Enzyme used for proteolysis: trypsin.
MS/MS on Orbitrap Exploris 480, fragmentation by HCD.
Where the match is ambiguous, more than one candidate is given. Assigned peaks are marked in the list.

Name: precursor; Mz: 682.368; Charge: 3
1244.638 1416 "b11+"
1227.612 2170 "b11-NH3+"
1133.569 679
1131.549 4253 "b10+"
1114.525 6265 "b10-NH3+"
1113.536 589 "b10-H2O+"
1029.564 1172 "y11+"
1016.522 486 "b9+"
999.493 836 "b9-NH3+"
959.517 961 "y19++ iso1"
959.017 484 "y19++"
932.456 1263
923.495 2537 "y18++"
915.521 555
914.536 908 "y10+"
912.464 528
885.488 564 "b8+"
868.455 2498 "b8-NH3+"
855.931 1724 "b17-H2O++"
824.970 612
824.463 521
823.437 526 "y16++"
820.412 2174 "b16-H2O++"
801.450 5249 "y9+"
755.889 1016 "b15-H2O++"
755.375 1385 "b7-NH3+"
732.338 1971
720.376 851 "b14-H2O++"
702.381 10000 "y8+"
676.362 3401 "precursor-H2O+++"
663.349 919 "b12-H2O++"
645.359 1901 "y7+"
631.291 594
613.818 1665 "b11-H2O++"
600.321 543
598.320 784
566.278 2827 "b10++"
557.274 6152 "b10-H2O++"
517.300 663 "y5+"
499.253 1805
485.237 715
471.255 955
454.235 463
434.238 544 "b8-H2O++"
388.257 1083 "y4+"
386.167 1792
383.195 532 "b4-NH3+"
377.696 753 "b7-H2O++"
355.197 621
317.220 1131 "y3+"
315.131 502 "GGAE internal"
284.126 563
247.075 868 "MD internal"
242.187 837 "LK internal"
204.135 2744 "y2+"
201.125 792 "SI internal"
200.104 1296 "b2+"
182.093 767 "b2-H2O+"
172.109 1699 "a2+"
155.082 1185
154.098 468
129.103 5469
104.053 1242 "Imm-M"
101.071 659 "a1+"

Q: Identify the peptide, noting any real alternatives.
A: QASITRDLMDIVGGAEALKG (prob. 0.99)